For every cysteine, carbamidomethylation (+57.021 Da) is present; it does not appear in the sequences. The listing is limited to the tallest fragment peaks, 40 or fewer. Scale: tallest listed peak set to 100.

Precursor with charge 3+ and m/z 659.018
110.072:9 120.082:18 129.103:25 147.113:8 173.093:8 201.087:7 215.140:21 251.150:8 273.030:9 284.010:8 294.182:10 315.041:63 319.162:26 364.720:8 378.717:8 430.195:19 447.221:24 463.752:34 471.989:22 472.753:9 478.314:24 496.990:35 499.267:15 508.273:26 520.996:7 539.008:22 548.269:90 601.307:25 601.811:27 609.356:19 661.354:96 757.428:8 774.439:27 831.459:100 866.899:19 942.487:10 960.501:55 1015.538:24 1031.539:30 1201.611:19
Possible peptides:
  KVIHMFSTAEGLLTQGDK - 0.99
Modifications: none; Elemental formula: C87H143N23O27S; Theoretical neutral mass: 1974.0244 Da; Bond coverage: 12 of 17; Protein match: 3-keto-steroid reductase/17-beta-hydroxysteroid dehydrogenase 7 (HSD17B7, P56937); Position in protein: 112-129; Observed mass: 1974.032 Da
Peak assignments: 110.072 immonium H; 120.082 immonium F; 129.103 y1-H2O; 147.113 y1; 173.093 TA internal; 201.087 AE internal; 215.140 LT internal; 251.150 IH internal; 319.162 y3; 378.717 b6++; 430.195 y4-NH3; 447.221 y4; 463.752 b8-H2O++; 472.753 b8++; 478.314 b4; 499.267 b9-H2O++; 508.273 b9++; 548.269 y5; 601.307 b11++; 601.811 b11++ 13C; 609.356 b5; 661.354 y6; 774.439 y7; 831.459 y8; 942.487 y9-H2O; 960.501 y9; 1015.538 b9; 1031.539 y10; 1201.611 b11

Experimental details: The sample material stems from Homo sapiens. Digested with trypsin. Fragmentation technique: HCD.